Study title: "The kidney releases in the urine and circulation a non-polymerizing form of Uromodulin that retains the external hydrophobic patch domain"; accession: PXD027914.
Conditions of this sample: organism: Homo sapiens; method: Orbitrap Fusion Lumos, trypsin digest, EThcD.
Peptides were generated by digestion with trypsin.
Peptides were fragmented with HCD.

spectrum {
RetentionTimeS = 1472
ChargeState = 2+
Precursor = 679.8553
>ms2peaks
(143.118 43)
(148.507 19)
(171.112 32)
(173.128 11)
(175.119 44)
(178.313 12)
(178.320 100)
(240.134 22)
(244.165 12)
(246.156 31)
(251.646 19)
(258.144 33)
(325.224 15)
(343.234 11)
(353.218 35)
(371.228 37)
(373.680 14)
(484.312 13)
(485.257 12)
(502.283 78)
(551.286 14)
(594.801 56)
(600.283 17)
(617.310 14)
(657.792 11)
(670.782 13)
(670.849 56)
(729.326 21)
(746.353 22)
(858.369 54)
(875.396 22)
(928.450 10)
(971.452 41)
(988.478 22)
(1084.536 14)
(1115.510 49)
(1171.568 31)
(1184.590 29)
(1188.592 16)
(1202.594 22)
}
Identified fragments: y1 +R = 175.119; y4 +NGR = 502.283; y5 +D = 617.310; y6 +E = 746.353; y6 2+ = 373.680; y7 +E = 875.396; y8 +I = 988.478; y9 2+ +L = 551.286; y10 +S = 1188.592; y10 2+ = 594.801; b2 +AV = 171.112; b3 +S = 258.144; b4 +L = 371.228; b5 +I = 484.312; b11 = 1184.590; y4-NH3 = 485.257; y5-NH3 = 600.283; y6-NH3 = 729.326; y7-NH3 = 858.369; y9-NH3 = 1084.536; y10-NH3 = 1171.568; b3-H2O = 240.134; b4-H2O = 353.218; a2 = 143.118; a4 = 343.234; precursor-H2O 2+ = 670.849
Proposed peptide: AVSLIEEDNGRR (prob. 98%)
Formula: C55H95N19O21
Explained intensity: 68%
Bond coverage: 8 of 11
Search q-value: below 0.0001
Neutral mass: 1357.696 Da
Residues the ladder does not order: A1-V2, N9-R11